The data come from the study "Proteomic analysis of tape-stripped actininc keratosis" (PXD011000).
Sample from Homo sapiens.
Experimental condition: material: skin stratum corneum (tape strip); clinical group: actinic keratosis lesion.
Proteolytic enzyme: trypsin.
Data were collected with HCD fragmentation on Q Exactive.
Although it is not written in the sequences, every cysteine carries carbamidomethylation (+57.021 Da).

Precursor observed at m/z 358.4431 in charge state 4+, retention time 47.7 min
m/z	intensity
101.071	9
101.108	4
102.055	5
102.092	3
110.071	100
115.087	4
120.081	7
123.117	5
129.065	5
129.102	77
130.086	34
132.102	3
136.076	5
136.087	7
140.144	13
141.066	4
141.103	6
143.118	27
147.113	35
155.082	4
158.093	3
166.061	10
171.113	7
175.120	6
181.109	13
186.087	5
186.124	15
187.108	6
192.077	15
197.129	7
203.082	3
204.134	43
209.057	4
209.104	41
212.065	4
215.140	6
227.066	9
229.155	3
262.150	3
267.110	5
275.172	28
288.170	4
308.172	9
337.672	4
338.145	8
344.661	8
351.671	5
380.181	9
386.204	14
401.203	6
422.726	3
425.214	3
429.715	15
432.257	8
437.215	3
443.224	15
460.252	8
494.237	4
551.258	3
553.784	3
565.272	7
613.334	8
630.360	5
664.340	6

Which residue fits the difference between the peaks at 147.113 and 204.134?
The gap comes to 57.021. The residue that fits is glycine (G), residue mass 57.021.

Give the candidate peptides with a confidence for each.
- VAHEINHGIGQAGK (prob. 0.99)

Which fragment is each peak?
101.07 imm Q, 101.11 imm K, 102.06 imm E, 110.07 imm H, 129.07 AG internal, 129.10 y1-H2O, 130.09 y1-NH3, 143.12 a2, 147.11 y1, 158.09 GQ-CO internal, 171.11 b2, 181.11 AH-CO internal, 186.09 GQ internal, 186.12 y2-H2O, 187.11 y2-NH3, 204.13 y2, 209.10 AH internal, 267.11 HE internal, 275.17 y3, 308.17 b3, 338.15 AHE internal, 386.20 b11^3, 401.20 b7^2, 429.72 b8^2, 437.22 b4, 443.22 y5-NH3, 460.25 y5, 494.24 HEIN internal, 553.78 y11-NH3^2, 613.33 y7-NH3, 630.36 y7, 664.34 b6

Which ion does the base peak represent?
The ion observed at m/z 110.071 is imm H. It represents the immonium ion of histidine.